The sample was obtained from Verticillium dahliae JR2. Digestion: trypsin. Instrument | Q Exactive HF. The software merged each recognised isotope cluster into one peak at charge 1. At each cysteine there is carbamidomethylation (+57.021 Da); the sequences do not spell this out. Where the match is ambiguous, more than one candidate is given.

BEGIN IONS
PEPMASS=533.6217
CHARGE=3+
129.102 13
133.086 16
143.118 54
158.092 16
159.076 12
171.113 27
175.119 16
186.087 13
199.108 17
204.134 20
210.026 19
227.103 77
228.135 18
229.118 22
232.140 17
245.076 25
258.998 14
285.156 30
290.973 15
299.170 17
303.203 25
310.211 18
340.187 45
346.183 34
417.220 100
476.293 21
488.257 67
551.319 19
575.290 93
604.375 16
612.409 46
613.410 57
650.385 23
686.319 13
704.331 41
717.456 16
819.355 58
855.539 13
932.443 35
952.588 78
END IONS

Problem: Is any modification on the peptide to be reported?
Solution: None.

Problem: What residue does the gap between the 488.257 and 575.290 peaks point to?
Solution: Gap of 87.033 observed, consistent with residue mass 87.032 for serine (S).

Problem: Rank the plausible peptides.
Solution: GLLNAVVIDESAANGR [very strong, 99%]

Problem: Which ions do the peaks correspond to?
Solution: a2 at 143.118, y1-NH3 at 158.092, internal SA at 159.076, b2 at 171.113, y1 at 175.119, internal NA at 186.087, internal LN at 228.135, internal ID at 229.118, y2 at 232.140, internal DE at 245.076, internal NAV at 285.156, internal LNA at 299.170, y3 at 346.183, y4 at 417.220, y5 at 488.257, b6-NH3 at 551.319, y6 at 575.290, b7-NH3 at 650.385, y7-H2O at 686.319, y7 at 704.331, y8 at 819.355, y9 at 932.443

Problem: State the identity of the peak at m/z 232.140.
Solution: m/z: 232.140 | Ion: y2 | Description: the last 2 residues (GR), charge 1+

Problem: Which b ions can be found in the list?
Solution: b2.

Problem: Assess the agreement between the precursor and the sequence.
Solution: Calc. m/z 533.6214, error +0.6 ppm.